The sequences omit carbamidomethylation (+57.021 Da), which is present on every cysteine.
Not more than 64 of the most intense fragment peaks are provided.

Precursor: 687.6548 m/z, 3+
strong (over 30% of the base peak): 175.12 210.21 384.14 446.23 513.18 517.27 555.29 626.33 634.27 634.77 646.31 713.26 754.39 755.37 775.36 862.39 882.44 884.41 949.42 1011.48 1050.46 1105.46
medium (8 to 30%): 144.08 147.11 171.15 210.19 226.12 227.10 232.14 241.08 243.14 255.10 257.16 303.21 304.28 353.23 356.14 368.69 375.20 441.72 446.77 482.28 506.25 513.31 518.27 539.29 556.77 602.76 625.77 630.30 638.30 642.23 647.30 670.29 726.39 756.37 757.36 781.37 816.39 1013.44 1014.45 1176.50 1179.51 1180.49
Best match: RPVEGSQQETSSEEAAAER (very strong, 99%)
Modified residues: none
Elemental formula: C81H133N27O36
Calculated mass: 2059.9407 Da
Precursor error: +0.9 ppm
Share of listed intensity explained: 43%
Backbone bonds with an ion: 15 of 18
Source protein: Uncharacterized protein (TGGT1_276220, S7VW69)
Residues whose order the peaks leave open: R1-V3, A17-E18
Interpreted peaks: 175.12 is y(1) | 353.23 is b(3) | 368.69 is b(7)-H2O²⁺ | 375.20 is y(3) | 441.72 is b(8)²⁺ | 446.23 is y(4) | 482.28 is b(4) | 506.25 is b(9)²⁺ | 517.27 is y(5) | 539.29 is b(5) | 556.77 is b(10)²⁺ | 626.33 is b(6) | 646.31 is y(6) | 726.39 is a(7) | 754.39 is b(7) | 775.36 is y(7) | 862.39 is y(8) | 882.44 is b(8) | 949.42 is y(9) | 1011.48 is b(9) | 1050.46 is y(10) | 1179.51 is y(11)

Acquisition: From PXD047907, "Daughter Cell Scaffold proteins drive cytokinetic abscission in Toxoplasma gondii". Source species: Toxoplasma gondii GT1. Tachyzoite lysates immunoprecipitated with anti-HA (Protein A beads); inputs urea/trypsin digested, IPs digested with iST kit (Trypsin/LysC); nanoLC C18 90 min gradient on Q Exactive HF, DDA top20 HCD. The protease used was trypsin.